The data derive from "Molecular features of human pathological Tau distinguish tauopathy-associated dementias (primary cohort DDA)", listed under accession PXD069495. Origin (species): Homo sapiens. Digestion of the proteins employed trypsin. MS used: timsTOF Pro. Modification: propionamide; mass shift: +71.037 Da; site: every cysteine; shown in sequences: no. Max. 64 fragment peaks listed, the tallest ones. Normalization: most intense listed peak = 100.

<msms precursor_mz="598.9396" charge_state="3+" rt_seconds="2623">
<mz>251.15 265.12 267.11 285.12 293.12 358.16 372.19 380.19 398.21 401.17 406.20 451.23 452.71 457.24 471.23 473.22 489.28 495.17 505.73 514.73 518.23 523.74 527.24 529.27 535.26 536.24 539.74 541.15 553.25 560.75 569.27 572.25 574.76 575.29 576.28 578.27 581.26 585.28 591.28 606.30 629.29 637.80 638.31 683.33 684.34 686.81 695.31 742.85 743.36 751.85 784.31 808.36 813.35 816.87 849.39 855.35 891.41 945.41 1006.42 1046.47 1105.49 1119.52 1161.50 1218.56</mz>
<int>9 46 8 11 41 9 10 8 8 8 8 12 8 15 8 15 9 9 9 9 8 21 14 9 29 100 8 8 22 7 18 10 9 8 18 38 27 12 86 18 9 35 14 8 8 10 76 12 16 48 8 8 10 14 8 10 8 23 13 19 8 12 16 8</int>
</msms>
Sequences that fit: {"YEIDLDTSDHAHLEH": 0.99}
Mods: none
Elemental formula: C77H111N21O29
Precursor error: +6.3 ppm
Explained intensity: 47%
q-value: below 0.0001
Source protein: ATP-dependent 6-phosphofructokinase, muscle type (PFKM, P08237)
Ions assigned:
695.31,y12 2+
751.85,y13 2+
265.12,a2
293.12,b2
637.80,y11 2+
535.26,y4
581.26,y10 2+
945.41,y8
523.74,y9 2+
1046.47,y9
606.30,y5
743.36,y6
1161.50,y10
473.22,y8 2+
451.23,AHLE internal
742.85,y13-H2O 2+
285.12,y2
372.19,y6 2+
572.25,y10-H2O 2+
251.15,HL internal
514.73,y9-H2O 2+
380.19,y3-H2O
406.20,b3
267.11,y2-H2O
398.21,y3